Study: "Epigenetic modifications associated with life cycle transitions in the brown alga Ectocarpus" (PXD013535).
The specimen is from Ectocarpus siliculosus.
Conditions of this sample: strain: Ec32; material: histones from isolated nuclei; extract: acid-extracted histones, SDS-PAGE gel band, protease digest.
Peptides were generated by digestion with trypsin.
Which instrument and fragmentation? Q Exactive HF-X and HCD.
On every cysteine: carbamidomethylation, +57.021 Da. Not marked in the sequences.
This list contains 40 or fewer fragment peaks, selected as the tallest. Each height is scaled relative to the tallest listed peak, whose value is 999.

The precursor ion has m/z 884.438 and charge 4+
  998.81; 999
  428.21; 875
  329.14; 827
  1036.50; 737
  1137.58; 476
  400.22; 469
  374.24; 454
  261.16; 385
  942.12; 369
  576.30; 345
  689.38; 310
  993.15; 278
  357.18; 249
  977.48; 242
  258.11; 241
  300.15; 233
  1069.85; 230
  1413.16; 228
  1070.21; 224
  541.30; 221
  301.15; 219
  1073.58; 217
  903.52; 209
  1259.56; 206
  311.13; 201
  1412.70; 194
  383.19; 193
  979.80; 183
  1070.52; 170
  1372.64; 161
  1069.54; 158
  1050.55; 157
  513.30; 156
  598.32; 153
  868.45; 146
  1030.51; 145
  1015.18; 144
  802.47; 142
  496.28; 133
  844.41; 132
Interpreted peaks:
| m/z | ion |
|---|---|
| 998.81 | y28+++ |
| 428.21 | b5 |
| 329.14 | b4 |
| 1036.50 | y29+++ |
| 1137.58 | y11 |
| 400.22 | a5 |
| 374.24 | y4 |
| 261.16 | y3 |
| 942.12 | y26+++ |
| 576.30 | y6 |
| 689.38 | y7 |
| 357.18 | GAEV internal |
| 258.11 | GAE internal |
| 300.15 | AEV internal |
| 541.30 | b6 |
| 301.15 | a4 |
| 1073.58 | y11-CH4SO |
| 903.52 | y9 |
| 311.13 | b4-H2O |
| 979.80 | y27+++ |
| 1069.54 | y30+++ |
| 1050.55 | y10 |
| 513.30 | a6 |
| 598.32 | b7 |
| 868.45 | y16++ |
| 802.47 | y8 |
Likeliest peptide: AGAEVIGISSDADHTEFVKENNLSM(ox)TLLSDIGGK (highly likely)
Mods: oxidation on M25
Formula: C150H244N40O56S
Matched intensity: 77%
Cleavages seen: 14 of 33
From protein: thioredoxin-dependent peroxiredoxin (Esi_0254_0022, D8LJF6)
Location: 62-95
Stretches of unproven order: A1-E4, S9-V18, K19-L23, S29-D30, G32-K34